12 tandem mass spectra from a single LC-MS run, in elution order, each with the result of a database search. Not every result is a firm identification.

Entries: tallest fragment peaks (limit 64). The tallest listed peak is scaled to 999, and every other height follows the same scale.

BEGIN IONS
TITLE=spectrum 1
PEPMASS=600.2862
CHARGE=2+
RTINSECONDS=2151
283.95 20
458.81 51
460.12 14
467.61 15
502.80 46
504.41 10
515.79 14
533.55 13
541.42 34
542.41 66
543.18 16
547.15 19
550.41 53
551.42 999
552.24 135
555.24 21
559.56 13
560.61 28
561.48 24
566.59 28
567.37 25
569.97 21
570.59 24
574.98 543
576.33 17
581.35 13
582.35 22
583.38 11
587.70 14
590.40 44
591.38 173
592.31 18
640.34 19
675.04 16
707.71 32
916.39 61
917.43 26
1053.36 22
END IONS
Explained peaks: {"551.42": "prec-H3PO4 2+", "555.24": "b5-H3PO4", "591.38": "prec-H2O 2+", "1053.36": "b9"}
What it could be:
- VRT[Phospho]ESSEALK - uncertain
- VRTES[Phospho]SEALK - uncertain
- VRTESS[Phospho]EALK - outside chance
The fragments leave the site open.

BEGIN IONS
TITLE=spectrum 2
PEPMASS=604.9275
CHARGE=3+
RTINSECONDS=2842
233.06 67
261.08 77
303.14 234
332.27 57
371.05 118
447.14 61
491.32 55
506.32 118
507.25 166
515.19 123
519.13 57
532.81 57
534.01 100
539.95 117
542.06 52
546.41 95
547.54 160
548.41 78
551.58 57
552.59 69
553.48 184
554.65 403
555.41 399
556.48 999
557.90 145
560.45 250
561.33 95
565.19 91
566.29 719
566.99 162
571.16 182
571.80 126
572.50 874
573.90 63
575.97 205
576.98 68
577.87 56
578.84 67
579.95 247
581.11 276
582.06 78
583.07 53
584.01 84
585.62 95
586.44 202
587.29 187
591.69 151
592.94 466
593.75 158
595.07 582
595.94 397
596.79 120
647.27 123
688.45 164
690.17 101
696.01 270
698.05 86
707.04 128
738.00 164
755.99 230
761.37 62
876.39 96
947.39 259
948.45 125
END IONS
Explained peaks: {"303.14": "y2", "553.48": "y9 2+", "572.50": "prec-H3PO4 3+", "647.27": "y11 2+", "696.01": "y12 2+", "707.04": "b14-H3PO4 2+", "755.99": "b14 2+"}
What it could be:
- GPTS[Phospho]PSTPRIS[Phospho]PGDQR - favoured
- GPT[Phospho]SPSTPRIS[Phospho]PGDQR - outside chance
The fragments leave the site open.

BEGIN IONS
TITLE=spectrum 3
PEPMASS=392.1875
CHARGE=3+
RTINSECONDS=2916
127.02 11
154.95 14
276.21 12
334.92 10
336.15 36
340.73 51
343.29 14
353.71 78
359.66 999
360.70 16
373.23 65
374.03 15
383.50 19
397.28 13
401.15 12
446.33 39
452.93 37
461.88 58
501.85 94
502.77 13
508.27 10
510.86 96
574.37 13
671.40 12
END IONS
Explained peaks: {"359.66": "prec-H3PO4 3+", "373.23": "y9 3+", "446.33": "y7 2+", "461.88": "y8-H3PO4 2+", "501.85": "y8-H2O 2+", "510.86": "y8 2+"}
What it could be:
- GPELVHVS[Phospho]EK - probable

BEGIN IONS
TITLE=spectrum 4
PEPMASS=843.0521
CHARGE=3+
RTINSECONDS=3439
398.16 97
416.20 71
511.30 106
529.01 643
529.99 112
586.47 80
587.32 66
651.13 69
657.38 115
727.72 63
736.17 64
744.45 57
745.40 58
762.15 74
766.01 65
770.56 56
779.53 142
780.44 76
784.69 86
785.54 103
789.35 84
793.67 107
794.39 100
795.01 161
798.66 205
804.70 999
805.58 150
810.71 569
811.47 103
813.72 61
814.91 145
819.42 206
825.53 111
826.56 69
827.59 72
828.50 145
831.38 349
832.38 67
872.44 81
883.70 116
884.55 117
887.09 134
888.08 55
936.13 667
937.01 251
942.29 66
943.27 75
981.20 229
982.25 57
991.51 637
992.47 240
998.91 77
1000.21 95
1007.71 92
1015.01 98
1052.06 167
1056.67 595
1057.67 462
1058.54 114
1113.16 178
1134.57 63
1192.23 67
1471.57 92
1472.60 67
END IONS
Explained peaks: {"398.16": "b5-H2O", "416.20": "b5", "511.30": "b6-H2O", "529.01": "y9 2+ or b6", "586.47": "y10 2+", "651.13": "y11 2+", "657.38": "b7", "744.45": "b8", "779.53": "y14-H3PO4 2+", "784.69": "b15 2+ or y13 2+", "810.71": "prec-H3PO4 3+", "819.42": "y14-H2O 2+", "828.50": "y14 2+", "831.38": "y7", "832.38": "y7 isotope", "872.44": "b9", "887.09": "y16-H3PO4 2+", "936.13": "y16 2+", "1000.21": "y17 2+", "1007.71": "y18-H3PO4 2+", "1056.67": "y9 or y18 2+", "1113.16": "y19 2+", "1134.57": "b21 2+", "1192.23": "y21 2+", "1471.57": "b14", "1472.60": "b14 isotope"}
What it could be:
- SGSALLQSQSS[Phospho]TEDPKDEPTELK - uncertain
- SGSALLQSQS[Phospho]STEDPKDEPTELK - uncertain
- SGSALLQSQSST[Phospho]EDPKDEPTELK - outside chance
The fragments leave the site open.

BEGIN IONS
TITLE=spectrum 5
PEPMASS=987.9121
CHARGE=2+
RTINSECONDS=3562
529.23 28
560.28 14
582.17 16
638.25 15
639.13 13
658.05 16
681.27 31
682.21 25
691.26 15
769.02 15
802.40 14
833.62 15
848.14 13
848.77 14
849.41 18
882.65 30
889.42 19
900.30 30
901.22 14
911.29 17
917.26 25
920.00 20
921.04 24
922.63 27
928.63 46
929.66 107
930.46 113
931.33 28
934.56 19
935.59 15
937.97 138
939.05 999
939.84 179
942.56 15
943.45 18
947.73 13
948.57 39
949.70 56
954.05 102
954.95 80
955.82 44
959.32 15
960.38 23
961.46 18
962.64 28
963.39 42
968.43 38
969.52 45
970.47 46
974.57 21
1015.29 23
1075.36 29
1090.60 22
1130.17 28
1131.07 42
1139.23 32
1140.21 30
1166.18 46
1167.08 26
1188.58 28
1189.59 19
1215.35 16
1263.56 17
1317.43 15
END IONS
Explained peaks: {"560.28": "y6-H3PO4", "681.27": "y12 2+", "802.40": "y8-H3PO4", "900.30": "y8", "901.22": "y8 isotope", "917.26": "y9-H3PO4", "939.05": "prec-H3PO4 2+", "960.38": "b9", "1015.29": "y9", "1075.36": "b10", "1188.58": "b11", "1189.59": "b11 isotope", "1263.56": "y12-H3PO4"}
What it could be:
- LPMGSQC[Carbamidomethyl]SVDLES[Phospho]ASGEK - uncertain
- LPMGSQC[Carbamidomethyl]SVDLESAS[Phospho]GEK - uncertain
The fragments leave the site open.

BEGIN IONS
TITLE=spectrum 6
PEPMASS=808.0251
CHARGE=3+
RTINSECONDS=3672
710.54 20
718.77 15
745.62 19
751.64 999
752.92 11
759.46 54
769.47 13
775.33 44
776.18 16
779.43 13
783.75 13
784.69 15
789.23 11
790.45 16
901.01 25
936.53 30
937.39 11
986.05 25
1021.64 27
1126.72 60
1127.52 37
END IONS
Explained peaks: {"751.64": "y20 3+", "901.01": "y15 2+", "936.53": "y16 2+", "986.05": "y17 2+", "1021.64": "y18 2+", "1126.72": "y20 2+"}
What it could be:
- AVPIAVADEGESES[Phospho]EDDDLKPR - outside chance
- AVPIAVADEGES[Phospho]ESEDDDLKPR - outside chance
The fragments leave the site open.

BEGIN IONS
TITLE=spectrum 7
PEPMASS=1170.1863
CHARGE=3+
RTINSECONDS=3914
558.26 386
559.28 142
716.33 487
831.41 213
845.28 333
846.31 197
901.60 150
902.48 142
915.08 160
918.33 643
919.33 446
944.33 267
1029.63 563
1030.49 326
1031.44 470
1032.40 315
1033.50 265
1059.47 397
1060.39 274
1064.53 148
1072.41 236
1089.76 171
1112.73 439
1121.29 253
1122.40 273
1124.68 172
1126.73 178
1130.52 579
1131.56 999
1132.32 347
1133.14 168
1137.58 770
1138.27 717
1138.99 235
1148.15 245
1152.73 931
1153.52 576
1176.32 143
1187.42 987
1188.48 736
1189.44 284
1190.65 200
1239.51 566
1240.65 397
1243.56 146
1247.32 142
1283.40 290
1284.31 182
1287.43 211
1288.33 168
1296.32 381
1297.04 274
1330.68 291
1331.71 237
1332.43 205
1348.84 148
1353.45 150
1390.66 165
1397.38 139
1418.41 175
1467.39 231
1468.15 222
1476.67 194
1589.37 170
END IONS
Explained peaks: {"558.26": "y5", "559.28": "y5 isotope", "716.33": "y7", "831.41": "y8", "845.28": "b7", "846.31": "b7 isotope", "918.33": "y9", "919.33": "y9 isotope", "944.33": "b8", "1029.63": "y20 2+", "1031.44": "y10", "1032.40": "y10 isotope", "1059.47": "b9", "1060.39": "b9 isotope", "1089.76": "b19 2+", "1112.73": "y22-H3PO4 2+ or y21 2+", "1130.52": "y11", "1137.58": "prec-H3PO4 3+", "1187.42": "b10", "1188.48": "b10 isotope", "1239.51": "b22 2+", "1243.56": "y12", "1247.32": "b23-H3PO4 2+", "1283.40": "y24 2+ or y25-H3PO4 2+", "1296.32": "b23 2+", "1330.68": "y13", "1331.71": "y13 isotope", "1332.43": "y25 2+", "1353.45": "b12-H3PO4", "1397.38": "b25 2+"}
What it could be:
- REESPMDVDQPS[Phospho]PSAQDTQSIVISDGTPQGEK - probable

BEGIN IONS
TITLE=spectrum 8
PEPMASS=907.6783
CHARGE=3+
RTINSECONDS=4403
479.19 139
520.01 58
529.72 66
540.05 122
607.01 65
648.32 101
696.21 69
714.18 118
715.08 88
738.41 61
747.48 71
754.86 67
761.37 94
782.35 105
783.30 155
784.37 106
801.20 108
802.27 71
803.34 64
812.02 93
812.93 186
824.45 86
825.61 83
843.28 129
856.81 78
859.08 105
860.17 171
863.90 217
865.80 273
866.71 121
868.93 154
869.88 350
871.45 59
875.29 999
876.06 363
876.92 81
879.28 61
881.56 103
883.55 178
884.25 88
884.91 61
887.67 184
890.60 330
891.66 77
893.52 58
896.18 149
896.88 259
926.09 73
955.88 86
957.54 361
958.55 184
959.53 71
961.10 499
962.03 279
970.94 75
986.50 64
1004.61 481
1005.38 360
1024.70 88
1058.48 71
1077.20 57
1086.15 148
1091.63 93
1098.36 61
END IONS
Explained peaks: {"540.05": "y4", "607.01": "y10 2+", "696.21": "b6-H2O", "714.18": "b6", "754.86": "b14-H3PO4 2+", "782.35": "y6", "783.30": "b7-H2O", "801.20": "b7", "802.27": "b7 isotope", "875.29": "prec-H3PO4 3+", "896.88": "b16 2+", "961.10": "y16 2+", "986.50": "y8", "1004.61": "y17 2+", "1086.15": "y18 2+", "1091.63": "b19 2+"}
What it could be:
- SSC[Carbamidomethyl]SEYSPSIES[Phospho]DPEGFEIS[Phospho]PEK - probable

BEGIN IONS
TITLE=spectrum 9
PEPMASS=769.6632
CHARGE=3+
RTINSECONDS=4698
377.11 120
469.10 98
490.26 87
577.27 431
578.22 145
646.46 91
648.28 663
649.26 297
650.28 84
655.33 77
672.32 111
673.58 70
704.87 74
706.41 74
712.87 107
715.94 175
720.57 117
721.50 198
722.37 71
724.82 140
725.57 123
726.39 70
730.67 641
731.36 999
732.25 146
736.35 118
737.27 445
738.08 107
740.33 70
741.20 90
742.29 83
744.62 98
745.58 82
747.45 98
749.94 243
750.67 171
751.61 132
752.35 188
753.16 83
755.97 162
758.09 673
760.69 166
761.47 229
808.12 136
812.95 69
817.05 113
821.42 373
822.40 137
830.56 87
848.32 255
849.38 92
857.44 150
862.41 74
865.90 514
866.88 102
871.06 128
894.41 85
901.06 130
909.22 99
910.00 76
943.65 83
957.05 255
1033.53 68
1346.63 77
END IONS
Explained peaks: {"377.11": "y3", "469.10": "b6-H3PO4", "490.26": "y4", "577.27": "y5", "578.22": "y5 isotope", "648.28": "y6", "649.26": "y6 isotope", "724.82": "b15-H3PO4 2+", "730.67": "b14 2+", "737.27": "prec-H3PO4 3+", "761.47": "y7", "817.05": "b17-H3PO4 2+", "821.42": "b16-H2O 2+", "830.56": "b16 2+ or y8-H2O", "848.32": "y8", "849.38": "y8 isotope", "865.90": "b17 2+", "871.06": "y16 2+", "909.22": "b18 2+", "957.05": "b19-H2O 2+", "1346.63": "b13"}
What it could be:
- GS[Phospho]PTGSS[Phospho]PNNASELSLASLTEK - outside chance
- GS[Phospho]PTGSSPNNAS[Phospho]ELSLASLTEK - outside chance
- GSPTGSS[Phospho]PNNAS[Phospho]ELSLASLTEK - outside chance
- GSPTGS[Phospho]S[Phospho]PNNASELSLASLTEK - outside chance
The fragments leave the site open.

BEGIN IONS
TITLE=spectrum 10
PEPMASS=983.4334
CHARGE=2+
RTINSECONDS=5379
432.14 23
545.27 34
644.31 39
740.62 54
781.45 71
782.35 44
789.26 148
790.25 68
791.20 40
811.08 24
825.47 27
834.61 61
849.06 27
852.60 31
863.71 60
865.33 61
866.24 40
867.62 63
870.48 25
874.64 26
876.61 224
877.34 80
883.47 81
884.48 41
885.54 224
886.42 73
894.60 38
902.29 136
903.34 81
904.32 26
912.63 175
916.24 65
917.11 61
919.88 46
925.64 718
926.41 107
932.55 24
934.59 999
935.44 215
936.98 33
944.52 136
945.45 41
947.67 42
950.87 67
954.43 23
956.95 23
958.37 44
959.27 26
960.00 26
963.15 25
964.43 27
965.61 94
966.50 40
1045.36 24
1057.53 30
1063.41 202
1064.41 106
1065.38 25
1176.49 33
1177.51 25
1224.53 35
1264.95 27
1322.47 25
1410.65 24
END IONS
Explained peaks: {"432.14": "y4", "545.27": "y5", "781.45": "y7", "782.35": "y7 isotope", "789.26": "y13 2+", "883.47": "y15 2+", "934.59": "prec-H3PO4 2+", "944.52": "y8", "945.45": "y8 isotope", "1057.53": "y9", "1322.47": "b11", "1410.65": "y12"}
What it could be:
- SLSTS[Phospho]GES[Phospho]LYHVLGLDK - probable
- SLS[Phospho]TSGES[Phospho]LYHVLGLDK - outside chance
The fragments leave the site open.

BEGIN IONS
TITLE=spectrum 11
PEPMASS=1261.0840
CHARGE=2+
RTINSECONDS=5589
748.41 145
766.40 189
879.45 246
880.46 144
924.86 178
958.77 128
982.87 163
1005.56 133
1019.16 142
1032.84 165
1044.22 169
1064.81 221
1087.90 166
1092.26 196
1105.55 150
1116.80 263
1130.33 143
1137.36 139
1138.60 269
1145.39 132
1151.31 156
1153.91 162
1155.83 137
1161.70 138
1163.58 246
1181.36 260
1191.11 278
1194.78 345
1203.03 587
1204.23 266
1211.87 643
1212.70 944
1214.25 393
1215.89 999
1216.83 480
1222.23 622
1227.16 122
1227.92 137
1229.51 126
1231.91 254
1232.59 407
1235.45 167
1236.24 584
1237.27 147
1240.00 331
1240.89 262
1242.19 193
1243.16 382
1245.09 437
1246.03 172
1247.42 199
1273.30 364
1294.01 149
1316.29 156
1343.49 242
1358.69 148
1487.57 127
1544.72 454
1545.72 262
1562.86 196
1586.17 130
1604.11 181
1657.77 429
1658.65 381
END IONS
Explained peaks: {"766.40": "b7-H3PO4", "879.45": "b8-H3PO4", "880.46": "b8-H3PO4 isotope", "1145.39": "b10-H2O", "1163.58": "b10", "1211.87": "prec-H3PO4 2+", "1358.69": "y11", "1487.57": "y12", "1544.72": "y13", "1545.72": "y13 isotope", "1657.77": "y14", "1658.65": "y14 isotope"}
What it could be:
- T[Phospho]PEELTILGETQEEEDEILPR - uncertain

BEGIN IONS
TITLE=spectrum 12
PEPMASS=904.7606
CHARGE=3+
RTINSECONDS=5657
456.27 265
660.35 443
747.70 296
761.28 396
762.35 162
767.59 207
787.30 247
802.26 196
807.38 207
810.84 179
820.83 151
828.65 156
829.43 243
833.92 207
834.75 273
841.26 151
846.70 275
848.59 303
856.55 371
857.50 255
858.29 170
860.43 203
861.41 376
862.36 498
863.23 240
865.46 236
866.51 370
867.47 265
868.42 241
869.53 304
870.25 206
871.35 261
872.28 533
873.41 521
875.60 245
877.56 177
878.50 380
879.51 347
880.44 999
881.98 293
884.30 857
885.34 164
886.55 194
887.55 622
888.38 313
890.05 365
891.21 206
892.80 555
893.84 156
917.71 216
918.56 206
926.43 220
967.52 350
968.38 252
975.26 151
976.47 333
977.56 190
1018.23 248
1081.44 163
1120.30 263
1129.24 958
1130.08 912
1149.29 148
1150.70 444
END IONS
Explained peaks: {"456.27": "b4", "660.35": "y6", "761.28": "y7", "762.35": "y7 isotope", "860.43": "b8-H2O or b15-H2O 2+", "862.36": "y8", "863.23": "y8 isotope", "869.53": "b15 2+", "872.28": "prec-H3PO4 3+", "878.50": "b8", "967.52": "y17 2+", "975.26": "y9 or y18-H3PO4 2+", "976.47": "b17 2+", "1129.24": "y20 2+"}
What it could be:
- ENVIPLLVTS[Phospho]NSDQFLTTPDGDEK - uncertain
- ENVIPLLVTSNS[Phospho]DQFLTTPDGDEK - outside chance
- ENVIPLLVT[Phospho]SNSDQFLTTPDGDEK - outside chance
The fragments leave the site open.

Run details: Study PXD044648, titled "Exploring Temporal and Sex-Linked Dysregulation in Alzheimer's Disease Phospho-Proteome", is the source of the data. The sample was sourced from Mus musculus. Sample details: material: hippocampus; time: 9 months of age; extract: TiO2-enriched phosphopeptides. Cleaved with trypsin. Spectra were acquired by CID fragmentation; the instrument was LTQ Orbitrap Elite. The fragment scans are low resolution (about ±0.5 m/z).